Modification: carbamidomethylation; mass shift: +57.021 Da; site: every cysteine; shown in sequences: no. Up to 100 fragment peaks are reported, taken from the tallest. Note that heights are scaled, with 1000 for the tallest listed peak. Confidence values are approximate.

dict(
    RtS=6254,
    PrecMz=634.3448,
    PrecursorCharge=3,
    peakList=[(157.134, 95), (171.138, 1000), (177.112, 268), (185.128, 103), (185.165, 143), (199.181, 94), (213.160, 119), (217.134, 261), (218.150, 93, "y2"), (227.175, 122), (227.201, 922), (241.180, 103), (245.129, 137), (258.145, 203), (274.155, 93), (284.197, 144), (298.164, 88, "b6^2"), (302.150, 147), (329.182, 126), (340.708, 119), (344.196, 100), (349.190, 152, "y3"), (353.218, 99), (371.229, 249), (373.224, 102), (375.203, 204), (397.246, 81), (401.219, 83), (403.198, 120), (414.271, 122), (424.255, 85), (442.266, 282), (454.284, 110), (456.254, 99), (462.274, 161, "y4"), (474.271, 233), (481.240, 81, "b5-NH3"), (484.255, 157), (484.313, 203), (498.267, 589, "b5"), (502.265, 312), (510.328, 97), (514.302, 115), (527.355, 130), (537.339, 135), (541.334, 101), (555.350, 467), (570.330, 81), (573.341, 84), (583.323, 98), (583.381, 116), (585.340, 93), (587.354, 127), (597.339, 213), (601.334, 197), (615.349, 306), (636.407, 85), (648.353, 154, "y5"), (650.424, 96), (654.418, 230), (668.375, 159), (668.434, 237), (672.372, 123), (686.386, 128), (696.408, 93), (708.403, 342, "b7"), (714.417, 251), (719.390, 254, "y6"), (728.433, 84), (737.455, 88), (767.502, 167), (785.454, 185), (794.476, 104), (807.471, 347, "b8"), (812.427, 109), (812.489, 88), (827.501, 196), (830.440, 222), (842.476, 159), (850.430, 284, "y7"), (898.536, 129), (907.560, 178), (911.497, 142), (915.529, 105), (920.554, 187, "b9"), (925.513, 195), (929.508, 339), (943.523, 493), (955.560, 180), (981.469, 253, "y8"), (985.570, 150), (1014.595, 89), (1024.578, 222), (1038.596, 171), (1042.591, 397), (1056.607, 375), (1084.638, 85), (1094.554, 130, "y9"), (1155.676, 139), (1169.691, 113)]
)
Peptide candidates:
* KPTGNPLVLMMAWLMAK (almost certain)
Modifications: none
Chemical formula: C87H145N21O20S3
Theoretical neutral mass: 1900.0137 Da
Precursor mass error: -0.6 ppm
Intensity explained: 17%
Backbone bonds with an ion: 11 of 16
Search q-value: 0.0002
Source protein: LD15586p (l(2)k09913, Q7K274)
Residues: 141-157
Species: Drosophila melanogaster
Residues whose order the peaks leave open: K1-N5, A16-K17

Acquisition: Sample species: Drosophila melanogaster. Sample details: material: ovary; extract: streptavidin-enriched biotinylated peptides. Peptides were generated by digestion with trypsin. The mass spectrometer used was Orbitrap Eclipse, with HCD as the fragmentation method.